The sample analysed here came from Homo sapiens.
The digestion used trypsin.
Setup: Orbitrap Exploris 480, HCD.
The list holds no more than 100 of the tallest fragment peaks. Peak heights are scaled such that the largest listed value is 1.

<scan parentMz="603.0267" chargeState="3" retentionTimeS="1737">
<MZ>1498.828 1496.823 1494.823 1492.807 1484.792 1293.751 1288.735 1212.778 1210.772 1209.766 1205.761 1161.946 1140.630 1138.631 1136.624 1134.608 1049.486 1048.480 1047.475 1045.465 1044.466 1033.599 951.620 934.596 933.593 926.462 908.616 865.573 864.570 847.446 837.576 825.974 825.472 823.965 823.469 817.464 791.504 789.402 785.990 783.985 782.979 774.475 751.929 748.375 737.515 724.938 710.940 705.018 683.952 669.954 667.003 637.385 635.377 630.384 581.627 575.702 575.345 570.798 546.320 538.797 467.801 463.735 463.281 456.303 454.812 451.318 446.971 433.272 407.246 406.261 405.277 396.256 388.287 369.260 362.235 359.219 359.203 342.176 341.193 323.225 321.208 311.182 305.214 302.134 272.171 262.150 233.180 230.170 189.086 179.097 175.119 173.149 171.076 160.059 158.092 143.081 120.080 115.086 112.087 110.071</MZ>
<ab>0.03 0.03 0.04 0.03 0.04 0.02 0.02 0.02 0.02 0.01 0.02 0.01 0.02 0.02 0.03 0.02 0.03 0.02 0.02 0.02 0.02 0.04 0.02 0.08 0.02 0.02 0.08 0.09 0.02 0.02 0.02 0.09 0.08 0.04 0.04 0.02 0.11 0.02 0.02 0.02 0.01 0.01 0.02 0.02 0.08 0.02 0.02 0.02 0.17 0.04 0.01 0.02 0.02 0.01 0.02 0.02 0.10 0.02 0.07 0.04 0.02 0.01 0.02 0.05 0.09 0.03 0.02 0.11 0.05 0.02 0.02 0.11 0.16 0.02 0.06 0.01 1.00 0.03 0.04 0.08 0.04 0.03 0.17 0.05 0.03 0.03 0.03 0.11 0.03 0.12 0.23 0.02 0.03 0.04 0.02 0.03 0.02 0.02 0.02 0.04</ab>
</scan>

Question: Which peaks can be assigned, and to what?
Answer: y1 +R = 175.119, y2 +S = 262.150, y3 +P = 359.203, y4 +K(tmtpro) = 791.504, y4(2+) = 396.256, b1 +(tmtpro)-K(tmtpro) = 737.515, b1(2+) = 369.260, b2 +Q = 865.573, b4(2+) +C(triox)K(tmtpro) = 724.938, y1-NH3 = 158.092, y3-H2O = 341.193, y3-NH3 = 342.176, y4-NH3 = 774.475, a2 = 837.576, Imm-R-NH3 = 112.087, whole tag = 305.214

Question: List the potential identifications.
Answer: (tmtpro)-K(tmtpro)QC(triox)K(tmtpro)PSR
How sure: good
Alternatives: n/a

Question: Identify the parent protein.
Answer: Insulin-like growth factor-binding protein 5 (IGFBP5, P24593), residues 228 to 234.

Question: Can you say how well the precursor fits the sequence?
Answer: Calculated m/z 603.0274 implies an error of -1.1 ppm.

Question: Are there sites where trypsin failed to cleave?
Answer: The count is 1, after K1.

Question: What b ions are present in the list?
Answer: b1, b2 and b4.